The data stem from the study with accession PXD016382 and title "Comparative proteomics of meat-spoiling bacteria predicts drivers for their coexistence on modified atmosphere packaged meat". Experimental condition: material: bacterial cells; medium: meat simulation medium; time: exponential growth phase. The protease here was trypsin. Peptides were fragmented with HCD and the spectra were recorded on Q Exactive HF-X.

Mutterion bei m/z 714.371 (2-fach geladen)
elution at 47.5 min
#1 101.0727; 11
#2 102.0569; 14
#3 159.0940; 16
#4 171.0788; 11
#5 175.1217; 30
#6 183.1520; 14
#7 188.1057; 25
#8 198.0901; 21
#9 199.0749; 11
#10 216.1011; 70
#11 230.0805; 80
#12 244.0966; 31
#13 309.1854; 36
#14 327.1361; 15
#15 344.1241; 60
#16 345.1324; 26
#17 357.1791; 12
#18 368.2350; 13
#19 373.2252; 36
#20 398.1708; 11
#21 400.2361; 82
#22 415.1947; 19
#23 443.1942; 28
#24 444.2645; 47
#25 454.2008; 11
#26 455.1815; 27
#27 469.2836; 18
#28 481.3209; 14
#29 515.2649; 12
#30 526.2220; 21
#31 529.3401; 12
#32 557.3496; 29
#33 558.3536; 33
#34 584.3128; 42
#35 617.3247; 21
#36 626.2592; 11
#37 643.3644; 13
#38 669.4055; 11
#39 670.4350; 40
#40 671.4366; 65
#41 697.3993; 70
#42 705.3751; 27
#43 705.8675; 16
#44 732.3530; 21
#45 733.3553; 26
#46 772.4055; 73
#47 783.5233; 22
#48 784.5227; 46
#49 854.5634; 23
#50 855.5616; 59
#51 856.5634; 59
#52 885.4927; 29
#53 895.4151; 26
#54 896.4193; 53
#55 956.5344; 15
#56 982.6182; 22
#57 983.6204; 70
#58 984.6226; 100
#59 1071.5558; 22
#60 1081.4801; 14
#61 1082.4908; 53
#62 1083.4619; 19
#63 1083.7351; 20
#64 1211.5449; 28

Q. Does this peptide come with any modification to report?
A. Nope.

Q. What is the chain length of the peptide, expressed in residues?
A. It contains 13 residues.

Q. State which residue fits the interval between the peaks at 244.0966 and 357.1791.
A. Here the gap is 113.0825, a match for leucine or isoleucine (L/I) with its residue mass of 113.0841.

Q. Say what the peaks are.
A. a(1) at 101.07 | y(1) at 175.12 | a(2) at 216.10 | b(2) at 244.10 | b(3) at 357.18 | y(3) at 400.24 | b(4)-H2O at 454.20 | b(4)-NH3 at 455.18 | y(4) at 515.26 | b(5)-NH3 at 526.22 | y(11)-NH3++ at 584.31 | y(7) at 772.41 | y(8) at 885.49 | y(9) at 956.53 | y(10) at 1071.56

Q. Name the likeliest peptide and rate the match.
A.
  QDIDALGSLDPQR | high, 99%
Another precursor seems to contribute: NDNVQAIIIAPTR [z=2] - b(2) at 230.08 | b(3) at 344.12 | y(3) at 373.23 | b(4) at 443.19 | y(4) at 444.26 | y(5) at 557.35 | y(6) at 670.44 | y(7) at 783.52 | y(8) at 854.56 | y(9) at 982.62